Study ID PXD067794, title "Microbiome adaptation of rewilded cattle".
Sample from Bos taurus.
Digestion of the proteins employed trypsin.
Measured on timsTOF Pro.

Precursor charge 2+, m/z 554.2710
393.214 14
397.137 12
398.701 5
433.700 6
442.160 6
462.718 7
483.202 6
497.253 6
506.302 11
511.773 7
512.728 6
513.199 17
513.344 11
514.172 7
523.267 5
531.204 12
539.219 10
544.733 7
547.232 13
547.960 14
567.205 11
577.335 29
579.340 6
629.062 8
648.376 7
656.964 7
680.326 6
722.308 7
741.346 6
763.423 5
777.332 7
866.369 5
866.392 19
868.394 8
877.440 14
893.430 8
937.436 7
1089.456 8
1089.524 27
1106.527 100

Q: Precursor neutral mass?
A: 1106.527 Da [(m/z − 1.00728) × 2].

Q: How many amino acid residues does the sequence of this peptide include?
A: The peptide is 10 residues long.

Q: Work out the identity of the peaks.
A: [(393.214, "y3"), (442.160, "b4-H2O"), (506.302, "y4"), (513.199, "b5-H2O"), (514.172, "b5-NH3"), (531.204, "b5"), (577.335, "y5"), (648.376, "y6"), (877.440, "y8")]

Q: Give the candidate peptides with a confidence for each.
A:
#1 ETDNAAIVM[+15.9949]K (prob. 99%)

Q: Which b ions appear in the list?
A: b5.

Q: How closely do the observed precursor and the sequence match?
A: m/z (calc) = 554.2712; error = -0.3 ppm.

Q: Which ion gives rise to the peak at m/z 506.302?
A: Ion y4 is the peak at m/z 506.302: the last 4 residues (IVMK), charge 1+.